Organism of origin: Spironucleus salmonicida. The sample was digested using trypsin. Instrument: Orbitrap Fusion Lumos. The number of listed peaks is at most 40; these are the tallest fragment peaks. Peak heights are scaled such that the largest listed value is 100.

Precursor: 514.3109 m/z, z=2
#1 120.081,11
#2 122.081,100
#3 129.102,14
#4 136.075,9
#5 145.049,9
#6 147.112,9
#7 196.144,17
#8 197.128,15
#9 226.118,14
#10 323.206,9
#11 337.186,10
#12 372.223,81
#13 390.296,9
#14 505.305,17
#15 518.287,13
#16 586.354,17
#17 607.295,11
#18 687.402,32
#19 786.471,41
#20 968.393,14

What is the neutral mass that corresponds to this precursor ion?
The expression (m/z − 1.00728) × 2 evaluates to 1026.607 Da.

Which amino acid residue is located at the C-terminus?
It is lysine (K).

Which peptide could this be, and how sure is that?
QIVTTLPQK (near certain)

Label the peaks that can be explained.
{"129.102": "y1-H2O", "147.112": "y1", "226.118": "internal PQ", "323.206": "b3-H2O", "372.223": "y3", "505.305": "precursor-H2O^2+", "586.354": "y5", "687.402": "y6", "786.471": "y7"}

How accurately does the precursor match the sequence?
Taking 514.3109 as the calculated m/z, the error equals -0.1 ppm.